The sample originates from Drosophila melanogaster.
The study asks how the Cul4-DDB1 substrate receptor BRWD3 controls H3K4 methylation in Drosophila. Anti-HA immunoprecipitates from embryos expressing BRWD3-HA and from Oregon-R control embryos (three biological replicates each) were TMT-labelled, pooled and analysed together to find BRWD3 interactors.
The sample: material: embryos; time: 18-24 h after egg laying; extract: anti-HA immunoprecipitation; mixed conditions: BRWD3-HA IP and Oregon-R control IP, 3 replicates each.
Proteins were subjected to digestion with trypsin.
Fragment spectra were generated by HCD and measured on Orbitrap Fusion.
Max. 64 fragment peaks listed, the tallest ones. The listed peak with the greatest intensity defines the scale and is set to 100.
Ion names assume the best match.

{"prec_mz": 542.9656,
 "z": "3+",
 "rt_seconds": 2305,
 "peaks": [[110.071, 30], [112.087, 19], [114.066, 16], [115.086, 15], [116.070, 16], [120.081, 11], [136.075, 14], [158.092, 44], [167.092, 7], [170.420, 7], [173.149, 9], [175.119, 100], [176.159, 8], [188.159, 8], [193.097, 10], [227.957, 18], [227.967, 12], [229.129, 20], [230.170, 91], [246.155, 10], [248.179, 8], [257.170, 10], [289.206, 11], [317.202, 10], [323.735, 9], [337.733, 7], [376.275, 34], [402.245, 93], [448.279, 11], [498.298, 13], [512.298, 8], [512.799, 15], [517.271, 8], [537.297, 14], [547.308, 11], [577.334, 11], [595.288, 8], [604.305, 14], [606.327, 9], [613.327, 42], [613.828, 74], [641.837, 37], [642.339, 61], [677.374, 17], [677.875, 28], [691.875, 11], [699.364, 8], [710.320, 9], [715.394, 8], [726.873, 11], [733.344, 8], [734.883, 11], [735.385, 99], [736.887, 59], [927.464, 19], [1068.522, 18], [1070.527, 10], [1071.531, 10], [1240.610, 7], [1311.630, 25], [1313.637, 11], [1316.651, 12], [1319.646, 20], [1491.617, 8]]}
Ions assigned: {"112.087": "imm R-NH3", "136.075": "imm Y", "158.092": "y(1)-NH3", "175.119": "y(1)", "229.129": "y(2)-NH3", "230.170": "whole tag", "246.155": "y(2)", "289.206": "a(1)", "317.202": "b(1)", "337.733": "b(2)^2", "402.245": "y(4)", "512.298": "b(4)^2", "517.271": "y(5)", "604.305": "y(6)", "613.327": "b(6)^2", "641.837": "b(7)^2"}
First choice: (tmt)-SK(tmt)YE(cam)SDGVAR
Match confidence: 50%
Runners-up: another sequence or form [50%]
Measured neutral mass: 1625.875 Da